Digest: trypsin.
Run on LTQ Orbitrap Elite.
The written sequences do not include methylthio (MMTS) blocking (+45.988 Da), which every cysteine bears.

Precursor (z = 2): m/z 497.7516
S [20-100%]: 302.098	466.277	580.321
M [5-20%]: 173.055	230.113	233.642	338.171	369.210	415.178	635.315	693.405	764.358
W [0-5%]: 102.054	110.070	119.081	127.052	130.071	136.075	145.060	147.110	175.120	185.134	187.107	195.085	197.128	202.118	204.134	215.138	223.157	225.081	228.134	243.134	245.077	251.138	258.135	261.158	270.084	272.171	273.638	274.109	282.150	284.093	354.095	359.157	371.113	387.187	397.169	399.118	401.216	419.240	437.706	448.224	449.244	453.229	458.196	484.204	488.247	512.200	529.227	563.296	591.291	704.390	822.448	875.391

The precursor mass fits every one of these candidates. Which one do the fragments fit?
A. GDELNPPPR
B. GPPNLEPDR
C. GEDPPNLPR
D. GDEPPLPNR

Which one? A, GDELNPPPR. b and y ions that find a matching peak: 11 for A, 1 for B, 4 for C and 5 for D.

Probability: 0.99
Assignments:
m/z 102.05: Imm-E
m/z 145.06: a2
m/z 173.06: b2
m/z 175.12: y1
m/z 215.14: EL-CO internal
m/z 228.13: LN internal
m/z 233.64: y4++
m/z 243.13: EL internal
m/z 245.08: DE internal
m/z 272.17: y2
m/z 282.15: y5-NH3++
m/z 284.09: b3-H2O
m/z 302.10: b3
m/z 387.19: a4
m/z 397.17: b4-H2O
m/z 415.18: b4
m/z 449.24: y4-NH3
m/z 466.28: y4
m/z 512.20: b5-NH3
m/z 529.23: b5
m/z 563.30: y5-NH3
m/z 580.32: y5
m/z 693.41: y6
m/z 822.45: y7